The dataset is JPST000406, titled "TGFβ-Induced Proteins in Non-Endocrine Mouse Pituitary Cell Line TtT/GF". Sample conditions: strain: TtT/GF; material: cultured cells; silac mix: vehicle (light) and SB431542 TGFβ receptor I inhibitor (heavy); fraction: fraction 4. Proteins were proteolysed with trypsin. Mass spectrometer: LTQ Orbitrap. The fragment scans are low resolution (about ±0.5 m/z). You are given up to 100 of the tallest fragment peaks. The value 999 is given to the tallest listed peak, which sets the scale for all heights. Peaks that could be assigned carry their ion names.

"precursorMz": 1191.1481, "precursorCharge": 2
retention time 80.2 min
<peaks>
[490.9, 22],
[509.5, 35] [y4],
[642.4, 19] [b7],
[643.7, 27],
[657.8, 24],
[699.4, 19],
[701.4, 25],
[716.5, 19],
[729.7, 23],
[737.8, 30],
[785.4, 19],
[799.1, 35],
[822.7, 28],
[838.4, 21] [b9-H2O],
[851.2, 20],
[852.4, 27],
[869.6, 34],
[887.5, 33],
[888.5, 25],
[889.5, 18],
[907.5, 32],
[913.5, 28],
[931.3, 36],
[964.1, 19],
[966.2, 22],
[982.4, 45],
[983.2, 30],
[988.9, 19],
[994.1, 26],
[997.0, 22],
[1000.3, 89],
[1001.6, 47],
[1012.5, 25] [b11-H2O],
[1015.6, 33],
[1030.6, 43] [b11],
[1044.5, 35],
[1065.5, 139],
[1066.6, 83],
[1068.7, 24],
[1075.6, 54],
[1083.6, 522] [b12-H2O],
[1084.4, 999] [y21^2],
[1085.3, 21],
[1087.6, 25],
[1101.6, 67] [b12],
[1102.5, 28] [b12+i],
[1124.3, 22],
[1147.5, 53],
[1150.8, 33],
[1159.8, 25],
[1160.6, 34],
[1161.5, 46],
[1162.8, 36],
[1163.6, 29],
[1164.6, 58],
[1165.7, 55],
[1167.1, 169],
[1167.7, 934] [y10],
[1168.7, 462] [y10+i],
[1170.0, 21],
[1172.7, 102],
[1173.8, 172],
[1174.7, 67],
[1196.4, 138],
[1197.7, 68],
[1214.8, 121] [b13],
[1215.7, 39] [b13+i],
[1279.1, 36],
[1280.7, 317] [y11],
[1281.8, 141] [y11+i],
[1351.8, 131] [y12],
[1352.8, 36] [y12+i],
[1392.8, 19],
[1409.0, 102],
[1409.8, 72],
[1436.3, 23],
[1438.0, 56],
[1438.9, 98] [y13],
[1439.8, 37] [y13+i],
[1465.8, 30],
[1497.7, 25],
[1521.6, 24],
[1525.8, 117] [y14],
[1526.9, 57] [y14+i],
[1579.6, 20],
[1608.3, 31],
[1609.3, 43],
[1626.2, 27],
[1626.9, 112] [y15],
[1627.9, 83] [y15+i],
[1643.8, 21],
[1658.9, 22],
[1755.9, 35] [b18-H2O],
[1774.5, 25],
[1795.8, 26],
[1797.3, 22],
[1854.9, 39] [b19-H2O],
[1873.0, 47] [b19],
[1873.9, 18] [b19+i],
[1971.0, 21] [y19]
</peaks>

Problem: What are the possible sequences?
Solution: TIPVSSGITSSALPADYLVEINK[+6.0201]
Posterior probability: 99%
Lower-ranked matches: none close

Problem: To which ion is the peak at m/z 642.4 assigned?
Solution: You are looking at b7 at m/z 642.4, which corresponds to the first 7 residues (TIPVSSG), charge 1+.

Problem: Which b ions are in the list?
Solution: b7, b11, b12, b13 and b19.

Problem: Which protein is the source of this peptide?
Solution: Utrophin (Utrn, E9Q6R7), residues 1856 to 1878.

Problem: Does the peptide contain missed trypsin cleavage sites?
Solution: Zero missed sites.